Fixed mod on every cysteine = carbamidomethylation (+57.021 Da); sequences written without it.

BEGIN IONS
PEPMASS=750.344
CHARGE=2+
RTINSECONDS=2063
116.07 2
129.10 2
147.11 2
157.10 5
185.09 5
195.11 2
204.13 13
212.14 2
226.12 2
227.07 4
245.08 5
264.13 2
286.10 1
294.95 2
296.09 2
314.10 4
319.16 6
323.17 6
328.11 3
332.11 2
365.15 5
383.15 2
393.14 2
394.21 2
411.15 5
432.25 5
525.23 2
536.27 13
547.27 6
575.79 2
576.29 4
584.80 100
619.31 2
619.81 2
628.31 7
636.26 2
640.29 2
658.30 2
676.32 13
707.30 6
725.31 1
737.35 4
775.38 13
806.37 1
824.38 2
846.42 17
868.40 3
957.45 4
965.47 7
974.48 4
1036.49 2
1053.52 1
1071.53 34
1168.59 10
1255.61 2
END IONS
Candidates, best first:
* EDSPPQAVEDLDGK, 99%
Monoisotopic mass: 1498.6787 Da
Intensity explained: 87%
Bonds covered: 12 of 13
From protein: Erythroid transcription factor (GATA1, P15976)
Taxon: Homo sapiens
Order taken from the database: E1-D2
Matched peaks: 147.11 [y1] | 204.13 [y2] | 319.16 [y3] | 432.25 [y4] | 547.27 [y5] | 676.32 [y6] | 775.38 [y7] | 846.42 [y8] | 974.48 [y9] | 1071.53 [y10] | 536.27 [y10++] | 1168.59 [y11] | 584.80 [y11++] | 628.31 [y12++] | 245.08 [b2] | 332.11 [b3] | 725.31 [b7] | 824.38 [b8] | 129.10 [y1-H2O] | 658.30 [y6-H2O] | 957.45 [y9-NH3] | 1053.52 [y10-H2O] | 575.79 [y11-H2O++] | 619.31 [y12-H2O++] | 227.07 [b2-H2O] | 314.10 [b3-H2O] | 411.15 [b4-H2O] | 636.26 [b6-H2O] | 707.30 [b7-H2O] | 806.37 [b8-H2O] | 157.10 [internal SP-CO] | 185.09 [internal SP] | 195.11 [internal PP] | 226.12 [internal PQ] | 323.17 [internal PPQ] | 394.21 [internal PPQA] | 640.29 [internal PQAVED] | 619.81 [y12-H2O++ M+1]

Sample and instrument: The sample analysed here came from Homo sapiens. The digestion used trypsin. The experiment used HCD for fragmentation.